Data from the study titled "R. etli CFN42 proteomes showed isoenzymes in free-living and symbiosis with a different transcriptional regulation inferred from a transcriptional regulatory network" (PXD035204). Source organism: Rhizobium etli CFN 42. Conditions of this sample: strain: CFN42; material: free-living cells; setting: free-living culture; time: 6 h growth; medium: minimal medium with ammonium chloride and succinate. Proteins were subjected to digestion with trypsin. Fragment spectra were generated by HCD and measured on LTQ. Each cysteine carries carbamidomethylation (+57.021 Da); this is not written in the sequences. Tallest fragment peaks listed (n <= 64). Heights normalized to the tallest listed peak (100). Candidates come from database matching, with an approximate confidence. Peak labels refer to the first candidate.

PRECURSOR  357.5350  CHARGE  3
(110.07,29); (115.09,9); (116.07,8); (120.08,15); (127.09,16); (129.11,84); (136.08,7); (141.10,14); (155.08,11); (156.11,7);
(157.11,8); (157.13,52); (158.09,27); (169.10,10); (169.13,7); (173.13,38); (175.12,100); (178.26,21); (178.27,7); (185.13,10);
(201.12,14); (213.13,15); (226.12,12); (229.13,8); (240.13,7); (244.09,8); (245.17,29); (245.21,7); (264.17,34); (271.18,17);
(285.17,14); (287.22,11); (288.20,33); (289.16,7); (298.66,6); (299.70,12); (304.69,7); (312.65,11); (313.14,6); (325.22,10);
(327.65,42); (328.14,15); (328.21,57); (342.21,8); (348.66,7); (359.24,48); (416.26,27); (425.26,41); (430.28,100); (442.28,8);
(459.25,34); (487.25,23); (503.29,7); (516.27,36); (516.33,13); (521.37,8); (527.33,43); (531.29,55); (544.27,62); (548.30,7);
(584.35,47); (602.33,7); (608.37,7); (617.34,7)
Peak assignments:
157.11,y1-18
158.09,y1-17
175.12,y1
226.12,int GPA
240.13,int PAA
264.17,y5^2+
271.18,y2-17
285.17,b3
288.20,y2
312.65,b7-17^2+
342.21,y3-17
359.24,y3
430.28,y4
459.25,a5
487.25,b5
516.27,a6
527.33,y5
544.27,b6
584.35,y6
Likeliest peptide: RGAAMGPAALR (99%)
Mods: none; Chemical formula: C44H79N17O12S; Precursor mass error: +1.6 ppm; Taxon: Rhizobium etli; Stretches of unproven order: R1-A3, A4-M5